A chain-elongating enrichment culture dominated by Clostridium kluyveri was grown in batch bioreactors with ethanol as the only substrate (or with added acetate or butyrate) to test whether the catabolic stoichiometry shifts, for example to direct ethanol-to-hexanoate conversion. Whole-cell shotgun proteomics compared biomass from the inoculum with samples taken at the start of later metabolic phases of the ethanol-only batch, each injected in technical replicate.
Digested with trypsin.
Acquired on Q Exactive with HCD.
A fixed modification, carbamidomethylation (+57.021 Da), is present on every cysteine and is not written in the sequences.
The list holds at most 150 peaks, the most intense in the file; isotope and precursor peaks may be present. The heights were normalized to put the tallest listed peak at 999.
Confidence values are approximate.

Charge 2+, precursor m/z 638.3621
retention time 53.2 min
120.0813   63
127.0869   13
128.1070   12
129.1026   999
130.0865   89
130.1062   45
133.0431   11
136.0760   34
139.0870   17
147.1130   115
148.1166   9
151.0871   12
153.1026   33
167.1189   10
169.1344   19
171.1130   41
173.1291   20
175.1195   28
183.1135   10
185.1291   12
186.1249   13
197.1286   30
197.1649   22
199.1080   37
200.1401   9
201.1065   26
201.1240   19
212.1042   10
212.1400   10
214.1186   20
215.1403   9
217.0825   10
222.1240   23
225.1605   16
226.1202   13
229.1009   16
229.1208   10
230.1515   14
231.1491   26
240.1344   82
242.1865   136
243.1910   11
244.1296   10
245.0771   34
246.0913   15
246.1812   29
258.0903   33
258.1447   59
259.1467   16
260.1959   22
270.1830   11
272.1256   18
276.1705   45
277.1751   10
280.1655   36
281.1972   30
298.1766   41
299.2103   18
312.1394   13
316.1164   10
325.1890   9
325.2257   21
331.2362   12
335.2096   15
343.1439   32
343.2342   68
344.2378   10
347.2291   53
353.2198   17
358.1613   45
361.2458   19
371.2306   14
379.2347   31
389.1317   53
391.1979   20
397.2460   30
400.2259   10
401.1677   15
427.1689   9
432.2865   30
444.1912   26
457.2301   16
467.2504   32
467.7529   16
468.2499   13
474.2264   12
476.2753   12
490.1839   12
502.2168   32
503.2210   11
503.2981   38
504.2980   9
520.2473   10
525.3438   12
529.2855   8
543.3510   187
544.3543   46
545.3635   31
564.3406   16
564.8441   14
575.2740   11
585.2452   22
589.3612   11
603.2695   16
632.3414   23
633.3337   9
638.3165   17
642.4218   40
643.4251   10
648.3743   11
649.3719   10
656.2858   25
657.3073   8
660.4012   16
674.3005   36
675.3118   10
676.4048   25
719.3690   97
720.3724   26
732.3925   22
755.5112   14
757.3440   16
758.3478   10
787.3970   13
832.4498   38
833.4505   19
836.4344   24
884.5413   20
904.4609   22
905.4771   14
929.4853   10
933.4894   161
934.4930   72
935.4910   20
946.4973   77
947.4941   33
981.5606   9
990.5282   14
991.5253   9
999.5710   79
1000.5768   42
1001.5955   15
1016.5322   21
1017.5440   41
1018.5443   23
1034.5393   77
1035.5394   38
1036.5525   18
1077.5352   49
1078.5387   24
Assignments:
ion	m/z
y1-H2O	129.1026
y1-NH3	130.0865
y1-H2O iso1	130.1062
C(cam) immonium	133.0431
y1	147.1130
y1 iso1	148.1166
b2-NH3	225.1605
b2	242.1865
b2 iso1	243.1910
y2	260.1959
b3-H2O	325.2257
y3	331.2362
b3	343.2342
b3 iso1	344.2378
y4	432.2865
y8++	467.2504
y8++ iso1	467.7529
y8++ iso2	468.2499
y6	676.4048
y7	836.4344
y8	933.4894
y8 iso1	934.4930
y8 iso2	935.4910
b9	1016.5322
y9	1034.5393
y9 iso1	1035.5394
Assignment: IKTPCMLTAIK (confidence 0.99)
PTMs: only the fixed ones
Bond coverage: 8 of 10
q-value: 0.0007
Likely also present: FKDEIVPVTVK, charge 2, m/z 637.87; its peaks: y2 246.1812, b2 276.1705, y3 347.2291, b3 391.1979, y5 543.3510, y6 642.4218, b6 732.3925, y8 884.5413, y9 999.5710